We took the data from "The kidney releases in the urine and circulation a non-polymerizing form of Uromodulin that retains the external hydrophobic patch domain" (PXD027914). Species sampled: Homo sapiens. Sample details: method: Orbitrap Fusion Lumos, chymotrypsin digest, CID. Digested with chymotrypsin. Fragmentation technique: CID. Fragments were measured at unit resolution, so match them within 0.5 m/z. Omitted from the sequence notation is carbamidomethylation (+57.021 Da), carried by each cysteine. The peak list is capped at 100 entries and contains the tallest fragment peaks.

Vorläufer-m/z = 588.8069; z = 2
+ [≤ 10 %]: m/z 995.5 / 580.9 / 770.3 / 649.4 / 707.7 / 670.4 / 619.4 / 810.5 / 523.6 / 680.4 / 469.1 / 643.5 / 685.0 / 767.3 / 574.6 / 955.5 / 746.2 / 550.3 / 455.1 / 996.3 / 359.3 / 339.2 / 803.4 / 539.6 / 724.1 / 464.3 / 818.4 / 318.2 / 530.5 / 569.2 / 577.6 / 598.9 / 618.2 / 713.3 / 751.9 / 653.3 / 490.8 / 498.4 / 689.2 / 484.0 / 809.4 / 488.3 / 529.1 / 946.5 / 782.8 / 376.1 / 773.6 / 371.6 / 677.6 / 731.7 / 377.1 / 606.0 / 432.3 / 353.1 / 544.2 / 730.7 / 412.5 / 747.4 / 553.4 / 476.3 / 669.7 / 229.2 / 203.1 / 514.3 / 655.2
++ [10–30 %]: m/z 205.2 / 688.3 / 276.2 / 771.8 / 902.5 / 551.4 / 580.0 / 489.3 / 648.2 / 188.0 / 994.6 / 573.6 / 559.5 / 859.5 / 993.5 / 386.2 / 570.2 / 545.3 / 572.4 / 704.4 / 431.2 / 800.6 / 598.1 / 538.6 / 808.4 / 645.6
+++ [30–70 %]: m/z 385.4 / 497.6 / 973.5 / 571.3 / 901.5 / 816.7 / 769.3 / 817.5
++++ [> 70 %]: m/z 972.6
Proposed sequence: FAVLQENVAW (0.98)
Molecular formula: C56H81N13O15
Mass error: +1.5 ppm
Matched intensity: 30%
Cleavages seen: 5 of 9
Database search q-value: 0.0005
Source protein: IgGFc-binding protein (FCGBP, Q9Y6R7)
Taxon: Homo sapiens
Specificity: one end was not made by the enzyme
Order taken from the database: F1-V3, Q5-E6, N7-V8
Annotation:
205.2	y1
276.2	y2
318.2	b3
431.2	b4
432.3	b4 M+1
489.3	y4
580.0	p-H2O++
670.4	b6-H2O
688.3	b6
689.2	b6 M+1
859.5	y7
901.5	b8
902.5	b8 M+1
955.5	b9-NH3
972.6	b9
973.5	b9 M+1